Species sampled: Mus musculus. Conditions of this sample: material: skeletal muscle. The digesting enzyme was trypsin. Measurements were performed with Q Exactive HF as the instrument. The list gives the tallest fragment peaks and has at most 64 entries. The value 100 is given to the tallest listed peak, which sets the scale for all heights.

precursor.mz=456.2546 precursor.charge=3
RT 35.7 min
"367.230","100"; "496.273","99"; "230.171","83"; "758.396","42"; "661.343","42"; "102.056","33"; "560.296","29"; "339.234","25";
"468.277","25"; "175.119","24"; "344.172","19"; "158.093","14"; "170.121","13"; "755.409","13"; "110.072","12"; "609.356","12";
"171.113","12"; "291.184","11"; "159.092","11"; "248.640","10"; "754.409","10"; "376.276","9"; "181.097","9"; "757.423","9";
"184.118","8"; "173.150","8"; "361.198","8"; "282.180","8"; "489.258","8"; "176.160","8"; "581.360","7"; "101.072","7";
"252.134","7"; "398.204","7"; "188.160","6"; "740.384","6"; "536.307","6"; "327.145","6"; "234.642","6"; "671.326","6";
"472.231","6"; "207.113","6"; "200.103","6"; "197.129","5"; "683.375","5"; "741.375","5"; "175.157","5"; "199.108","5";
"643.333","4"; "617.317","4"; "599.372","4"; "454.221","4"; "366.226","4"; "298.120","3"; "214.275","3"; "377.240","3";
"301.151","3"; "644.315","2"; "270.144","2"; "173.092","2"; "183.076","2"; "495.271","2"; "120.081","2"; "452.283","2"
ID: [+229.1629]-HEIPTAQWR - secure
Modified residues: a TMT 6/10/11-plex tag on the N-terminus | Formula: C59[13C]4H96N17[15N]O16 | Cleavages seen: 8 of 8 | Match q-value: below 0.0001 | From protein: Trifunctional purine biosynthetic protein adenosine-3 (Gart, Q64737) | Species: Mus musculus | Measured neutral mass: 1365.742 Da
Peak identities: 101.07 Q immonium | 102.06 E immonium | 110.07 H immonium | 158.09 y1-NH3 | 159.09 W immonium | 171.11 int PT-CO | 173.09 int TA | 175.12 y1 | 181.10 int PT-H2O | 184.12 b1++ | 199.11 int PT | 200.10 int AQ | 230.17 cleaved tag | 248.64 b2++ | 252.13 int PTA-H2O | 270.14 int PTA | 301.15 int TAQ | 339.23 a1 | 344.17 y2-NH3 | 361.20 y2 | 367.23 b1 | 398.20 int PTAQ | 468.28 a2 | 472.23 y3-NH3 | 489.26 y3 | 495.27 b7-NH3++ | 496.27 b2 | 560.30 y4 | 581.36 a3 | 609.36 b3 | 643.33 y5-H2O | 644.32 y5-NH3 | 661.34 y5 | 740.38 y6-H2O | 741.38 y6-NH3 | 758.40 y6